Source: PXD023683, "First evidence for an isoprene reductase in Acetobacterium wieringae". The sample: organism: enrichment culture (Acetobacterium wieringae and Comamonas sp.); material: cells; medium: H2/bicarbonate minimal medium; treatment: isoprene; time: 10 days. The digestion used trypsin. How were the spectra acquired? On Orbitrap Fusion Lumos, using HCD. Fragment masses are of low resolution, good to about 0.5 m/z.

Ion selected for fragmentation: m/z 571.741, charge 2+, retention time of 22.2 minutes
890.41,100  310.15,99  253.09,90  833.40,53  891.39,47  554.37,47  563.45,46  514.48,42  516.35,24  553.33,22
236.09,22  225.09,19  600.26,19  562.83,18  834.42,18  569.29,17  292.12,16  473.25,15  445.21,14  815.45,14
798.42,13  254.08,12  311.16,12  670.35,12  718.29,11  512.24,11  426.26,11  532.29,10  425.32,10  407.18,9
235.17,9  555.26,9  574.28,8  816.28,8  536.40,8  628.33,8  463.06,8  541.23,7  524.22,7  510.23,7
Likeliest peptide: DHGYTSGDYK
Probability: 0.99
Molecular formula: C49H67N13O19 | Matched intensity: 67% | Backbone bonds with an ion: 6 of 9 | Observed mass: 1141.467 Da | Stretches of unproven order: S6-G7, D8-K10
Labelled peaks: y8 890.41, b3 or y2 310.15, b2 253.09, y7 833.40, y8 13C 891.39, y9++ 514.48, a2 225.09, p-H2O++ 562.83, y7 13C 834.42, y5 569.29, b3-H2O 292.12, b4 473.25, a4 445.21, y7-H2O or b8-H2O 815.45, y6 670.35, b7 718.29, y3 425.32, y3-H2O 407.18, b2-H2O 235.17, b5 574.28